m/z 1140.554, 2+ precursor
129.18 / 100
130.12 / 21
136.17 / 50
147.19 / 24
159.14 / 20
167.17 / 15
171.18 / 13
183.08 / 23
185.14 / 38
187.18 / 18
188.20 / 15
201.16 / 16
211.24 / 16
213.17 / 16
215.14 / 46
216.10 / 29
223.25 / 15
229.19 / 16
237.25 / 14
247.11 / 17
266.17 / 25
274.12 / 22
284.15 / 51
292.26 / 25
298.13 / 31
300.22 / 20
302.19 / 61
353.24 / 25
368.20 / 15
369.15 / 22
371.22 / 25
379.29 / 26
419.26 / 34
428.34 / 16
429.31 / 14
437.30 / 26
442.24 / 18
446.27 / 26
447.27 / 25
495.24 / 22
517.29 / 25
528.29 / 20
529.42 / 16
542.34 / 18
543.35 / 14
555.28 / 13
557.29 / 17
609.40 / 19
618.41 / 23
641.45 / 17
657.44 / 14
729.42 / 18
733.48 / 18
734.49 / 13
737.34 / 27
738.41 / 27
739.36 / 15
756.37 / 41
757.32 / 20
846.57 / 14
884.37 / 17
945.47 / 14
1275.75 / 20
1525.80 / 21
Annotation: {"y1-H2O": 129.18, "b3": 302.19, "b3-H2O": 284.15, "immonium Y": 136.17, "b2": 215.14, "b6": 756.37, "y7": 737.34, "b6-H2O": 738.41, "a4": 437.30, "y1": 147.19, "y4": 495.24, "a3": 274.12, "b13-H2O": 1525.80, "b6 isotope": 757.32, "y5": 609.40, "a2": 187.18, "y8": 884.37}
Ranked matches:
* VDSYKYPMGLELFGANGYQK (high, 90%)
Mods: none | Formula: C105H154N24O31S | Monoisotopic mass: 2279.0933 Da | Bond coverage: 8 of 19

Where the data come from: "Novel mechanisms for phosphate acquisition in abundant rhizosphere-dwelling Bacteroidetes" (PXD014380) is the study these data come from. Sample origin: Flavobacterium sp. 316. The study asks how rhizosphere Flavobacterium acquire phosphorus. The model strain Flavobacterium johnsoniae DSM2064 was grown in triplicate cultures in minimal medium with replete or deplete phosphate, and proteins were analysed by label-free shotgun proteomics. Sample conditions: strain: DSM2064 (UW101); treatment: phosphate replete; dose: 1.4 mM KH2PO4; medium: Minimal A medium with glucose. The digest was prepared with trypsin. The instrument was Orbitrap Fusion ETD. Fragment m/z values are accurate only to about 0.5.